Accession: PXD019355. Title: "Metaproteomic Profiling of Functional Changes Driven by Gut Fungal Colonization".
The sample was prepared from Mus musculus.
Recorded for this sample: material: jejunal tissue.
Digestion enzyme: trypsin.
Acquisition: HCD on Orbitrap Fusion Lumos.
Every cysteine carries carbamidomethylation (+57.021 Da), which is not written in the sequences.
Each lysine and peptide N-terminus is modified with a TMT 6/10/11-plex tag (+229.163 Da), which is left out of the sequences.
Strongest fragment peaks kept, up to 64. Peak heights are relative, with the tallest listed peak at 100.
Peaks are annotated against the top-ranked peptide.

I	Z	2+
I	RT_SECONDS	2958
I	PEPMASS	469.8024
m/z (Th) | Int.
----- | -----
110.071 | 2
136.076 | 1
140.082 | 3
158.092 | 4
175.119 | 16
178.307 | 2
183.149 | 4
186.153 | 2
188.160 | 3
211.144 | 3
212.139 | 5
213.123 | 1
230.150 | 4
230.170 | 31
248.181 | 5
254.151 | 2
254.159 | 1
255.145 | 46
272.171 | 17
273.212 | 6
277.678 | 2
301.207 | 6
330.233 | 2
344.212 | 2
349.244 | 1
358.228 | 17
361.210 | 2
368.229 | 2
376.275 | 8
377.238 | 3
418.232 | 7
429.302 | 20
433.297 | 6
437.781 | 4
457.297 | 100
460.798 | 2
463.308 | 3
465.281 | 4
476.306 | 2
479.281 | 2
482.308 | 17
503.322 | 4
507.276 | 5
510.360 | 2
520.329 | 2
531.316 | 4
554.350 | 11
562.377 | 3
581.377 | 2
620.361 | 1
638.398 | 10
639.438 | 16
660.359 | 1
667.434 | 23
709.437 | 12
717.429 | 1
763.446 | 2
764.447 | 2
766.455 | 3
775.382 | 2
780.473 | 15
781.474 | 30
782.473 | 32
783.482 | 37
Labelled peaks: y1 +R at 175.119, y2 +P at 272.171, y4 +PI at 482.308, y5 +V at 581.377, y6 +G at 638.398, b1 +A at 301.207, b2 +G at 358.228, b3 +V at 457.297, b4 +P at 554.350, b5 +I at 667.434, y1-NH3 at 158.092, y2-H2O at 254.159, y2-NH3 at 255.145, y3-NH3 at 368.229, y4-NH3 at 465.281, a1 at 273.212, a2 at 330.233, a3 at 429.302, a5 at 639.438, prec-H2O²⁺ at 460.798, int. PI-CO at 183.149, int. PI at 211.144, int. GVP at 254.151, cleaved tag at 230.170
Rank 1: AGVPIPR - confident
Modifications: only the fixed ones
Bonds covered: 6 of 6
Protein match: Filamin-A (Flna, Q8BTM8)
Termini: one end was not made by the enzyme
Residues whose order the peaks leave open: none